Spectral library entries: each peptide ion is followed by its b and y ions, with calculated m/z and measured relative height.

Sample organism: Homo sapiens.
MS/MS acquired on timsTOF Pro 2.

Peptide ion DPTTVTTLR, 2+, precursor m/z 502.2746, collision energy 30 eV
#1 690.414 : 100 <y6>
#2 589.367 : 90 <y5>
#3 791.462 : 84 <y7>
#4 514.251 : 51 <b5>
#5 389.251 : 42 <y3>
#6 490.298 : 33 <y4>
#7 615.298 : 28 <b6>
#8 888.515 : 27 <y8>

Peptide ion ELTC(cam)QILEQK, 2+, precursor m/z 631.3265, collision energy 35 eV
#1 745.355 : 100 <b6>
#2 758.441 : 98 <y6>
#3 404.214 : 82 <y3>
#4 517.298 : 80 <y4>
#5 1019.519 : 73 <y8>
#6 918.471 : 55 <y7>
#7 630.382 : 54 <y5>
#8 632.271 : 49 <b5>
#9 504.212 : 46 <b4>
#10 243.134 : 38 <b2>

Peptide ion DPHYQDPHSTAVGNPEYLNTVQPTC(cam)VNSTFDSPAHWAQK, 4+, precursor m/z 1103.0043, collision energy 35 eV
#1 625.265 : 100 <b11++>
#2 924.469 : 99 <y8>
#3 954.911 : 96 <b17++>
#4 703.310 : 94 <b13++>
#5 462.738 : 93 <y8++>
#6 1011.453 : 92 <b18++>
#7 1186.564 : 74 <y10>
#8 641.268 : 70 <b5>
#9 973.447 : 67 <y17++>
#10 760.332 : 64 <b14++>
#11 513.209 : 54 <b4>
#12 1037.476 : 52 <y18++>
#13 1039.496 : 41 <y9>
#14 756.295 : 40 <b6>
#15 532.288 : 38 <y4>
#16 1168.533 : 34 <b21++>

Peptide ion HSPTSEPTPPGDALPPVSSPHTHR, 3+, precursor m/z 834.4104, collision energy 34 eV
#1 557.791 : 100 <y10++>
#2 821.401 : 100 <y7>
#3 516.243 : 82 <b10++>
#4 694.328 : 53 <b14++>
#5 1387.649 : 49 <b14>
#6 832.929 : 44 <y16++>
#7 639.273 : 43 <b6>
#8 931.979 : 43 <y18++>
#9 742.854 : 42 <b15++>
#10 1017.522 : 27 <y9>
#11 637.786 : 26 <b13++>
#12 837.374 : 26 <b8>
#13 1274.565 : 25 <b13>
#14 1114.575 : 15 <y10>

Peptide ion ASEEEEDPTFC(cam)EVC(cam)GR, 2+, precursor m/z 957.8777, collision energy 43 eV
#1 780.313 : 100 <y6>
#2 417.162 : 92 <b4>
#3 620.282 : 87 <y5>
#4 392.171 : 77 <y3>
#5 1369.551 : 76 <y11>
#6 1125.482 : 72 <y9>
#7 491.239 : 66 <y4>
#8 790.274 : 66 <b7>
#9 546.204 : 56 <b5>
#10 1240.509 : 43 <y10>
#11 927.381 : 41 <y7>

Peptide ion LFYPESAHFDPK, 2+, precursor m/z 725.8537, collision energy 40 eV
#1 1027.484 : 100 <y9>
#2 244.166 : 70 <y2>
#3 643.320 : 64 <y5>
#4 801.389 : 51 <y7>
#5 1207.542 : 49 <b10>
#6 1190.548 : 48 <y10>
#7 714.357 : 44 <y6>
#8 1337.616 : 42 <y11>
#9 506.261 : 35 <y4>
#10 930.432 : 34 <y8>

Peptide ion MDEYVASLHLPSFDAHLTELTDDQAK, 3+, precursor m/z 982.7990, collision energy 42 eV
#1 907.414 : 100 <b16++>
#2 1119.556 : 93 <y20++>
#3 1133.568 : 81 <y10>
#4 677.310 : 80 <y6>
#5 1155.074 : 80 <y21++>
#6 894.426 : 69 <y16++>
#7 461.235 : 66 <y4>
#8 638.249 : 61 <b5>
#9 539.181 : 60 <b4>
#10 1014.480 : 52 <b18++>
#11 671.336 : 51 <y12++>
#12 919.437 : 51 <y8>
#13 790.394 : 50 <y7>
#14 376.117 : 44 <b3>
#15 1046.461 : 39 <b9>
#16 1159.545 : 31 <b10>
#17 1020.484 : 21 <y9>

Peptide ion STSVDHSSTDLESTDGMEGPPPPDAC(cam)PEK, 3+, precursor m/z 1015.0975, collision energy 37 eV
#1 554.261 : 100 <y10++>
#2 892.877 : 94 <y17++>
#3 1017.416 : 87 <b20++>
#4 582.771 : 69 <y11++>
#5 1293.578 : 68 <y12>
#6 1336.042 : 66 <b26++>
#7 604.276 : 54 <y5>
#8 1107.514 : 49 <y10>
#9 968.889 : 46 <b19++>
#10 1164.535 : 46 <y11>
#11 373.208 : 41 <y3>
#12 913.408 : 41 <y8>
#13 1010.461 : 22 <y9>

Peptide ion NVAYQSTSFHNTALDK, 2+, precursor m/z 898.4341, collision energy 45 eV
#1 448.219 : 100 <b4>
#2 262.140 : 87 <y2>
#3 1220.591 : 73 <y11>
#4 1348.649 : 71 <y12>
#5 661.352 : 67 <y6>
#6 285.156 : 65 <b3>
#7 798.410 : 64 <y7>
#8 1649.755 : 62 <b15>
#9 663.310 : 58 <b6>
#10 547.309 : 54 <y5>
#11 1135.517 : 53 <b10>
#12 1582.750 : 50 <y14>
#13 576.278 : 48 <b5>
#14 1133.559 : 44 <y10>
#15 1032.511 : 13 <y9>

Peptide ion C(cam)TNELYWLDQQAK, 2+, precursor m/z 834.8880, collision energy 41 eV
#1 346.208 : 100 <y3>
#2 781.319 : 81 <b6>
#3 589.294 : 70 <y5>
#4 702.378 : 69 <y6>
#5 1407.690 : 57 <y11>
#6 888.457 : 41 <y7>
#7 1164.605 : 41 <y9>
#8 376.129 : 40 <b3>
#9 1195.509 : 40 <b9>
#10 474.267 : 40 <y4>
#11 1051.521 : 40 <y8>
#12 505.171 : 36 <b4>
#13 967.398 : 35 <b7>
#14 618.255 : 24 <b5>

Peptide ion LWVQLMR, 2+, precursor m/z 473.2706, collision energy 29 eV
#1 419.243 : 100 <y3>
#2 547.302 : 98 <y4>
#3 646.370 : 88 <y5>
#4 527.298 : 66 <b4>
#5 832.450 : 48 <y6>

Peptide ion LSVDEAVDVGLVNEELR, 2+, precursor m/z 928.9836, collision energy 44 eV
#1 929.505 : 100 <y8>
#2 288.203 : 85 <y2>
#3 660.331 : 71 <y5>
#4 615.298 : 64 <b6>
#5 759.400 : 61 <y6>
#6 417.246 : 53 <y3>
#7 1028.573 : 52 <y9>
#8 928.462 : 51 <b9>
#9 829.394 : 50 <b8>
#10 544.261 : 40 <b5>
#11 872.484 : 38 <y7>
#12 1143.600 : 29 <y10>
#13 1313.706 : 27 <y12>
#14 1242.669 : 22 <y11>
#15 1197.636 : 19 <b12>

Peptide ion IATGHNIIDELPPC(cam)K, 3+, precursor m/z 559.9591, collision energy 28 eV
#1 501.249 : 100 <y4>
#2 782.893 : 39 <y14++>
#3 743.376 : 37 <y6>
#4 858.403 : 34 <y7>
#5 404.196 : 33 <y3>
#6 747.375 : 33 <y13++>
#7 971.487 : 32 <y8>
#8 251.128 : 31 <y4++>
#9 1084.571 : 28 <y9>
#10 410.737 : 26 <b8++>
#11 307.143 : 25 <y2>
#12 1064.537 : 25 <b10>
#13 707.383 : 24 <b7>
#14 668.340 : 23 <y11++>
#15 820.468 : 21 <b8>
#16 935.495 : 18 <b9>
#17 614.333 : 17 <y5>
#18 594.299 : 15 <b6>
#19 1177.621 : 12 <b11>

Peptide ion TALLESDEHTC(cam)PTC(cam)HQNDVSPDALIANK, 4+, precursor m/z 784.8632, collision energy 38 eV
#1 549.259 : 100 <b10++>
#2 940.452 : 69 <y17++>
#3 761.386 : 65 <y14++>
#4 445.277 : 60 <y4>
#5 744.425 : 49 <y7>
#6 1027.578 : 47 <y10>
#7 332.193 : 46 <y3>
#8 728.325 : 42 <b13++>
#9 558.361 : 41 <y5>
#10 841.478 : 39 <y8>
#11 928.510 : 27 <y9>
#12 841.402 : 17 <y15++>